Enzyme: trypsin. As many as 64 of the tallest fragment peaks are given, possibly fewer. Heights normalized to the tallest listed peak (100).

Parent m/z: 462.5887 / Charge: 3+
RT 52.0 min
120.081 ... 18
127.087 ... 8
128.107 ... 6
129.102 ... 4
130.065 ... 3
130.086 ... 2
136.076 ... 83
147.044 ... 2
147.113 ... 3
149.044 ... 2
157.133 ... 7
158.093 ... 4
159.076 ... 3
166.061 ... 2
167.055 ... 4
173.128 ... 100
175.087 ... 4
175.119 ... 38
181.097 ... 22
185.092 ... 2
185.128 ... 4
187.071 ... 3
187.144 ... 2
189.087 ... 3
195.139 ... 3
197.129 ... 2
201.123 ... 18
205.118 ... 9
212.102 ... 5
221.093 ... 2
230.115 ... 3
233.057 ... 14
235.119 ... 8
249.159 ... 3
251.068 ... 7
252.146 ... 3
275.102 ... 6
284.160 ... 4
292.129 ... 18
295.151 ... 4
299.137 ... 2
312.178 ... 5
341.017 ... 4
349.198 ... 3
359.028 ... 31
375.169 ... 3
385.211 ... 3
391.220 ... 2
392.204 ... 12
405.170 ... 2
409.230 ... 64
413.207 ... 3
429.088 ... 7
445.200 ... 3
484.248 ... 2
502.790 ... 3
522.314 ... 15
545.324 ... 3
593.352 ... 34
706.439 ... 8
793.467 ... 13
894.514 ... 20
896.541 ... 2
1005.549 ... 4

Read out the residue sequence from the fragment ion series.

The precursor at m/z 462.5887, charge 3+, has a neutral mass of 1384.744 Da.

y ladder from the C-terminus, baseline water + proton = 19.018:
y1 175.119: +156.101 = R
y2 312.178: +137.059 = H
y3 409.230: +97.052 = P
y4 522.314: +113.084 = L/I
y5 593.352: +71.038 = A
y6 706.439: +113.087 = L/I
y7 793.467: +87.028 = S
y8 894.514: +101.047 = T
How far from the last y ion to MH+? 491.24 = a gap (residues unknown)

Partial sequence: <491.24>TSLALPHR. L stands for leucine or isoleucine, which have the same mass.

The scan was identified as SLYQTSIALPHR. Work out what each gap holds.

491.24 = SLYQ (calculated 491.238)
The whole peptide comes to 1384.746 Da, against 1384.744 measured.

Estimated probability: 99%
Peaks accounted for:
a(2) 173.128
immonium Y 136.076
y(3) 409.230
y(1) 175.119
y(5) 593.352
y(8) 894.514
b(2) 201.123
internal YQ 292.129
y(4) 522.314
y(7) 793.467
y(3)-NH3 392.204
y(3)++ 205.118
internal PH 235.119
y(6) 706.439
internal IA-CO 157.133
y(2) 312.178
internal QT-H2O 212.102
y(2)-NH3 295.151
internal IA 185.128
y(1)-NH3 158.093
y(9)-NH3 1005.549
y(9)-H2O++ 502.790
internal QT 230.115
internal TS 189.087
y(3)-H2O 391.220